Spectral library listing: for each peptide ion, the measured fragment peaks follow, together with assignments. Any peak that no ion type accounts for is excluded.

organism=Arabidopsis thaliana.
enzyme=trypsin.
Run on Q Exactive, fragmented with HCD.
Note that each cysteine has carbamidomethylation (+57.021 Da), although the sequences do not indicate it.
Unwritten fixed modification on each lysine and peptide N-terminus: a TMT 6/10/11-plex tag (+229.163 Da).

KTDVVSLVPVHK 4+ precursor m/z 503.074
1300.83 (2.3) <b8>
1201.75 (2.9) <b7>
1088.66 (5.7) <b6>
1070.66 (2.5) <b6-H2O>
1001.64 (2.6) <b5>
803.50 (1.9) <b3>
709.46 (38.5) <y4>
650.92 (26.7) <b8++>
612.40 (12.9) <y3>
601.38 (63.8) <b7++>
592.38 (36.7) <b7-H2O++>
544.84 (100.0) <b6++>
535.83 (48.8) <b6-H2O++>
513.33 (59.1) <y2>
501.32 (33.6) <b5++>
495.33 (2.3) <y2-H2O>
451.79 (18.6) <b4++>
402.25 (31.8) <b3++>
376.27 (48.1) <y1>
355.23 (12.6) <y4++>
306.70 (6.1) <y3++>
257.17 (54.0) <y2++>
230.17 (19.2) <whole tag>
197.13 (4.3) <int VP>
169.13 (11.6) <int VP-CO>
110.07 (16.2) <imm. H>
Conf.: 99%